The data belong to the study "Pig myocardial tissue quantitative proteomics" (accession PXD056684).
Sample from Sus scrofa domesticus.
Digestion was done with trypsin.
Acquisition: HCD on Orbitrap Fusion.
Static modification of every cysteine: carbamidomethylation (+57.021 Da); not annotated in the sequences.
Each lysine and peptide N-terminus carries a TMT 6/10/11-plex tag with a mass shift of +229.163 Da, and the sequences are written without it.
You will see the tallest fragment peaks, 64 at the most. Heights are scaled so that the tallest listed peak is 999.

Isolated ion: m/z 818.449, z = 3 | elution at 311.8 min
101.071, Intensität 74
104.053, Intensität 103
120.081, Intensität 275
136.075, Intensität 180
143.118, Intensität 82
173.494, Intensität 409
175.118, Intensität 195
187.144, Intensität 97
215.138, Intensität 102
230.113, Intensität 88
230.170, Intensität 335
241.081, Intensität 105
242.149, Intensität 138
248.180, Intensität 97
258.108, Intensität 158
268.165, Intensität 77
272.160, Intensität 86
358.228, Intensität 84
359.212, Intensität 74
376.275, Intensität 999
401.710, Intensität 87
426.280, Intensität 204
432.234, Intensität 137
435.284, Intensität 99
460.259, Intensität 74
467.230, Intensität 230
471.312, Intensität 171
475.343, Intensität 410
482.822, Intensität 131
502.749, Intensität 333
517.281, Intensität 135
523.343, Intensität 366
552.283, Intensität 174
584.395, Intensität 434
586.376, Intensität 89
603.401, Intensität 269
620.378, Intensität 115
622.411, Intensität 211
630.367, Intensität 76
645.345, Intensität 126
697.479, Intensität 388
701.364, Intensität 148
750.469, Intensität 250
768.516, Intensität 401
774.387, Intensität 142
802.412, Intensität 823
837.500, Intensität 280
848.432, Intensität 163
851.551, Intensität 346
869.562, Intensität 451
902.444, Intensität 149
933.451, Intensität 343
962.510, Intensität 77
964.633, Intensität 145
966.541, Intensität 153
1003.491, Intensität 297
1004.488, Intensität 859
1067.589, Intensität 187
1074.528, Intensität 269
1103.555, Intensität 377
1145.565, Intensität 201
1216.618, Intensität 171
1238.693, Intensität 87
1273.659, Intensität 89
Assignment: EGTIGDMAVLGITESFQVK (prob. 99%)
Modifications: only the fixed ones | Formula: C103[13C]8H183N23[15N]2O34S | Calculated monoisotopic mass: 2452.3289 Da | Explained intensity: 45% | Precursor neutral mass: 2452.325 Da | Residues whose order the peaks leave open: G2-T3, G5-D6, L10-G11
Annotation: immonium Q at 101.071 | immonium M at 104.053 | immonium F at 120.081 | int TI-CO at 187.144 | int TI at 215.138 | tag ion at 230.170 | int GTI at 272.160 | b1 at 359.212 | y1 at 376.275 | y2 at 475.343 | b3 at 517.281 | y3-NH3 at 586.376 | y3 at 603.401 | b4 at 630.367 | y4 at 750.469 | b6 at 802.412 | y5 at 837.500 | b7 at 933.451 | y6 at 966.541 | b8 at 1004.488 | y7 at 1067.589 | b9 at 1103.555 | b11 at 1273.659
Probable co-eluting peptide: QLLLATLQEAAATQENVAWR (3+), giving y1 at 175.118 | y3 at 432.234 | b2 at 471.312 | b3 at 584.395 | y5 at 645.345 | b4 at 697.479 | b5 at 768.516 | y6 at 774.387 | b6 at 869.562 | y7 at 902.444 | y8 at 1003.491 | y9 at 1074.528 | y10 at 1145.565